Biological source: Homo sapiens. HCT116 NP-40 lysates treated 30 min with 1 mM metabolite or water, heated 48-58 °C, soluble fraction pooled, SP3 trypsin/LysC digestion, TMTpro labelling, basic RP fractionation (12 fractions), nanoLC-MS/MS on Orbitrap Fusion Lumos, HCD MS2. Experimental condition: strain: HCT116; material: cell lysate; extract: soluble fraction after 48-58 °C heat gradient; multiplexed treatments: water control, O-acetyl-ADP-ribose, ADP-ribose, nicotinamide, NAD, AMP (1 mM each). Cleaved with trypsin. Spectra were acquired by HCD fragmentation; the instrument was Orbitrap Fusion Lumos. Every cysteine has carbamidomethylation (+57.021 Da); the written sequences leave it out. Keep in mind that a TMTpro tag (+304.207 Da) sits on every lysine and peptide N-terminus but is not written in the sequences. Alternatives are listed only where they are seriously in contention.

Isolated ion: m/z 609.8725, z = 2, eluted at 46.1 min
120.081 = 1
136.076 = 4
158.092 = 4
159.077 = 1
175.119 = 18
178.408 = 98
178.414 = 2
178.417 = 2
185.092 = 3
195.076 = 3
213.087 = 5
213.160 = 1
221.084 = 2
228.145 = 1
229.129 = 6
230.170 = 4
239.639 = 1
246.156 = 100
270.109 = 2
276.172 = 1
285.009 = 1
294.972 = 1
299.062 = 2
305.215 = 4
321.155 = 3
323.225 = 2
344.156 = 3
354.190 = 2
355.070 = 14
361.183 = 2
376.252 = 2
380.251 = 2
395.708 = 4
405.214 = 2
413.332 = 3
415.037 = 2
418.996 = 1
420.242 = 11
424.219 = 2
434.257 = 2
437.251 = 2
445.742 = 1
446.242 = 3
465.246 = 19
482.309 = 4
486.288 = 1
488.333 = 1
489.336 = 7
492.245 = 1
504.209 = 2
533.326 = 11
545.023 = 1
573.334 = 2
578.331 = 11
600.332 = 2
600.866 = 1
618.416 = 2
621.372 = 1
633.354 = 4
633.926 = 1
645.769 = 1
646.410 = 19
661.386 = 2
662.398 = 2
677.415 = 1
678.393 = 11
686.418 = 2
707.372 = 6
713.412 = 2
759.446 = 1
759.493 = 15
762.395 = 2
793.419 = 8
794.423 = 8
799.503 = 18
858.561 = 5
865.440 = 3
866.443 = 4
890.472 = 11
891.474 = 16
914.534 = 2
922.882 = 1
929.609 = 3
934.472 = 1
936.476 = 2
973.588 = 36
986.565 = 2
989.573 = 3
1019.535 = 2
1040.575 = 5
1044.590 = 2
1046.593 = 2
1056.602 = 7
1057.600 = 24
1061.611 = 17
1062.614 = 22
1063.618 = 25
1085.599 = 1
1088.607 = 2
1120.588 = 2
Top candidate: DLILVDAR
Assignment confidence: 0.99
Not ruled out: none in contention
Modifications: only the fixed ones; Formula: C48[13C]7H96N12[15N]2O16; Calculated monoisotopic mass: 1217.7304 Da; Precursor mass error: +0.0 ppm; Explained intensity: 37%; Bonds covered: 7 of 7; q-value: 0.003; Protein match: Cytosolic purine 5'-nucleotidase (NT5C2, P49902); Location: 284-291; Termini: one end was not made by the enzyme
Fragment annotation: 158.09: y1-NH3; 175.12: y1; 228.15: y2-H2O; 229.13: y2-NH3; 246.16: y2; 305.22: tag ion; 344.16: y3-NH3; 361.18: y3; 420.24: b1; 533.33: b2; 573.33: y5; 600.87: precursor-H2O++; 618.42: a3; 646.41: b3; 686.42: y6; 759.49: b4; 799.50: y7; 858.56: b5; 973.59: b6